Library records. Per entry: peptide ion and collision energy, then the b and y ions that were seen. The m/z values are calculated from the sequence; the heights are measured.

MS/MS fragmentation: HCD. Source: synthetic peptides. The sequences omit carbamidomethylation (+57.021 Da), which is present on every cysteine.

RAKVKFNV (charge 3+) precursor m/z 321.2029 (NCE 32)
(356.240 9999) b3,
(455.309 7997) b4,
(118.086 7201) y1,
(365.740 6601) b6++,
(228.146 6498) b2,
(292.206 6201) b5++,
(583.404 5800) b5,
(422.761 3000) b7++,
(730.472 2099) b6,
(507.293 1600) y4,
(232.129 600) y2

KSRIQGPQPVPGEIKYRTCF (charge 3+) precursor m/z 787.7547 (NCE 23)
(546.320 9999) b10++,
(635.816 5297) y10++,
(1270.625 3100) y10,
(448.259 1800) b8++,
(496.785 1600) b9++,
(1091.632 1500) b10,
(733.877 1300) y12++,
(895.511 1200) b8,
(687.878 600) b13++,
(746.329 500) y5,
(874.424 500) y6,
(744.420 300) b14++,
(808.468 300) b15++,
(874.943 300) y15++,
(437.716 200) y6++,
(494.258 200) y7++,
(594.846 200) b11++,
(613.378 200) b5,
(987.508 200) y7,
(1173.572 200) y9

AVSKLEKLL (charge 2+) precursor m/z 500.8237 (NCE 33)
(830.535 9999) y7,
(171.113 8798) b2,
(415.771 5600) y7++,
(435.276 5497) b8++,
(245.186 5097) y2,
(628.366 4899) b6,
(499.324 4799) b5,
(756.461 4199) b7,
(615.408 3999) y5,
(132.102 3100) y1,
(373.281 2900) y3,
(465.305 2600) y8++,
(258.145 2500) b3,
(502.324 2500) y4,
(372.255 1800) y6++,
(743.503 1800) y6,
(869.545 1600) b8,
(386.240 1400) b4,
(378.734 500) b7++

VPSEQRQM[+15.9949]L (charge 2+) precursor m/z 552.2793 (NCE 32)
(502.745 9999) y8++,
(907.430 6201) y7,
(1004.483 1800) y8,
(820.398 1700) y6,
(691.356 1300) y5,
(197.128 800) b2,
(563.297 600) y4,
(486.732 400) b8++,
(413.203 300) b4,
(279.137 200) y2,
(284.160 200) b3,
(825.421 200) b7

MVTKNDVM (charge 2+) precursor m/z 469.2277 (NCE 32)
(150.058 9999) y1,
(689.329 8998) b6,
(707.339 8398) y6,
(231.116 4699) b2,
(806.408 2199) y7,
(788.397 1700) b7,
(606.292 1600) y5,
(345.168 1500) b6++,
(249.127 900) y2,
(332.164 600) b3,
(574.302 600) b5,
(364.154 500) y3,
(478.197 300) y4

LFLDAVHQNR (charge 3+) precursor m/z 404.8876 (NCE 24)
(476.752 9999) y8++,
(550.286 5297) y9++,
(554.279 4099) y4,
(420.210 3601) y7++,
(362.696 2099) y6++,
(261.160 1600) b2,
(277.643 1600) y4++,
(839.412 1600) y7,
(417.220 1500) y3,
(653.348 900) y5,
(724.385 900) y6,
(327.178 700) y5++,
(289.162 400) y2,
(175.119 200) y1